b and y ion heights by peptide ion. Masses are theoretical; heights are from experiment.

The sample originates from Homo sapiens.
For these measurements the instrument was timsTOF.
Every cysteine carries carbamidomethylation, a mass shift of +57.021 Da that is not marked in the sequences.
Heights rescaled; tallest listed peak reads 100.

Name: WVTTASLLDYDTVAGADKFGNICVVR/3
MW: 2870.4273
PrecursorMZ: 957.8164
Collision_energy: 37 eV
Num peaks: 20
286.15 43 b2
387.20 32 b3
488.25 56 b4
559.29 50 b5
639.83 44 y11^2
646.32 41 b6
759.40 57 b7
760.41 100 y6
861.44 34 y16^2
872.49 35 b8
1000.48 47 y18^2
1057.02 43 y19^2
1092.60 25 y9
1113.56 33 y20^2
1157.08 25 y21^2
1192.60 32 y22^2
1278.66 20 y11
1293.65 36 y24^2
1335.68 29 y12
1343.18 26 y25^2

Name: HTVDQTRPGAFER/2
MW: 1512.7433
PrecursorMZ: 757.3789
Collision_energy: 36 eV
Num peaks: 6
451.23 90 y3
453.21 47 b4
581.27 75 b5
676.34 100 y6
838.42 69 b7
1339.64 45 b12

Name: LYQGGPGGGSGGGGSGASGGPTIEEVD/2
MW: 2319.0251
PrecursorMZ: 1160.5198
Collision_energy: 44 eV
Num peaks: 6
491.20 100 y4
519.26 32 b5
802.38 73 y7
916.43 66 y9
1218.55 55 y13
1461.64 37 b19